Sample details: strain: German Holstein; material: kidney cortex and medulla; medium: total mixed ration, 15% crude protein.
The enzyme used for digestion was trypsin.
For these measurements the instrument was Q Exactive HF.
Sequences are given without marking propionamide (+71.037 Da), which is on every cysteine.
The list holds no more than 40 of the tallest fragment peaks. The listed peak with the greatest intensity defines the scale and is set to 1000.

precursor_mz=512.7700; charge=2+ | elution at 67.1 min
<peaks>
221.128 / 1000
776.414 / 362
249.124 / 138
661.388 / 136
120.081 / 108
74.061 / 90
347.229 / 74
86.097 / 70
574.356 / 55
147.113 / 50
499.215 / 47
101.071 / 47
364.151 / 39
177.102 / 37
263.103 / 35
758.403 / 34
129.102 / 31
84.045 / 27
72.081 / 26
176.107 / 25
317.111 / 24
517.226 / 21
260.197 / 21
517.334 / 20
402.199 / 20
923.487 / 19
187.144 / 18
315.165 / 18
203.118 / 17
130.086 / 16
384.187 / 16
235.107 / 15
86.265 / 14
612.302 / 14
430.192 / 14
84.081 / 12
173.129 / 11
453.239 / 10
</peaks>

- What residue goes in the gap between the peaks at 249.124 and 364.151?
  The match is aspartate (D): gap 115.027, residue mass 115.027.

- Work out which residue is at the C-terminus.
  K, that is, lysine.

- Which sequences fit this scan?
  TFDSGGISIK
Certainty: firm, 99%
Alternatives: n/a

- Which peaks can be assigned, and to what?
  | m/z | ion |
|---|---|
| 74.061 | a1 |
| 84.081 | immonium K-NH3 |
| 86.097 | immonium L/I |
| 120.081 | immonium F |
| 129.102 | y1-H2O |
| 130.086 | y1-NH3 |
| 147.113 | y1 |
| 221.128 | a2 |
| 235.107 | int(FD-CO) |
| 249.124 | b2 |
| 260.197 | y2 |
| 263.103 | int(FD) |
| 315.165 | int(SGGI) |
| 317.111 | int(DSGG) |
| 347.229 | y3 |
| 364.151 | b3 |
| 453.239 | y9-H2O++ |
| 517.334 | y5 |
| 574.356 | y6 |
| 661.388 | y7 |
| 758.403 | y8-H2O |
| 776.414 | y8 |
| 923.487 | y9 |

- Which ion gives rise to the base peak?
  m/z 221.128: a2, the first 2 residues (TF), charge 1+, minus CO.

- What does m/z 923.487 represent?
  m/z 923.487, ion y9, the last 9 residues (FDSGGISIK), charge 1+.

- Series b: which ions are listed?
  b2 and b3.